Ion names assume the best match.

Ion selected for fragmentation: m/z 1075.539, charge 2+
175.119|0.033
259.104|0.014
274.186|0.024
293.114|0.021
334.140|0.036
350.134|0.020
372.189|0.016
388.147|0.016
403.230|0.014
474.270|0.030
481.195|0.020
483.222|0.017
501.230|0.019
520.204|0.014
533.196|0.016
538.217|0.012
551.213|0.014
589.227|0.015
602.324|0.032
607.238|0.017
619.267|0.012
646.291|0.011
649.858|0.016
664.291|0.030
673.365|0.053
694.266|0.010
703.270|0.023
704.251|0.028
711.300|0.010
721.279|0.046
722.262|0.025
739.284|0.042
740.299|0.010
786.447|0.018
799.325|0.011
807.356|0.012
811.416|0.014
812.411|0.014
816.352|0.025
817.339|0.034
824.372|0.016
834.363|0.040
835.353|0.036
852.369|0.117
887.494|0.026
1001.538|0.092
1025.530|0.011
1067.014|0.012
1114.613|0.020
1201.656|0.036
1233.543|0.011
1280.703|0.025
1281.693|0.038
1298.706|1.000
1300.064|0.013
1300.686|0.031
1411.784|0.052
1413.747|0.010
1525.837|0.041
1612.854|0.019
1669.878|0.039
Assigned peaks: {"y12": 1298.71, "b8": 852.37, "y9": 1001.54, "y6": 673.37, "y13": 1411.78, "b7-H2O": 721.28, "b7": 739.28, "y14": 1525.84, "b8-H2O": 834.36, "y16": 1669.88, "y12-NH3": 1281.69, "y11": 1201.66, "b8-NH3": 835.35, "b3-H2O": 334.14, "y1": 175.12, "y5": 602.32, "y4": 474.27, "y8": 887.49, "y12-H2O": 1280.70, "b7-NH3": 722.26, "y2": 274.19, "YE internal": 293.11, "YEG internal": 350.13, "y10": 1114.61, "b4": 481.20, "y15": 1612.85, "y7": 786.45, "b6-H2O": 607.24, "GSNI internal": 372.19, "y12++": 649.86, "EGSN internal": 388.15, "GSN internal": 259.10, "y3": 403.23, "b5-H2O": 520.20, "b5": 538.22, "precursor-NH3++": 1067.01}
Best match: STYEGSNIPSINTLAQAEVR (secure, 99%)
Theoretical neutral mass: 2149.0651 Da
Explained intensity: 83%
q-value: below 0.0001
Source protein: Hepatocyte nuclear factor 4-gamma (Hnf4g, Q9WUU6)
Protein's organism: Mus musculus
Order not shown by the fragments: S1-E4

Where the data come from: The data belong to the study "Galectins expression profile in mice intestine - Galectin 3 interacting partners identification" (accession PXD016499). Source species: Mus musculus. Experimental condition: strain: C57BL/6; material: jejunum enterocytes. The enzyme used for digestion was trypsin. Which fragmentation method? HCD.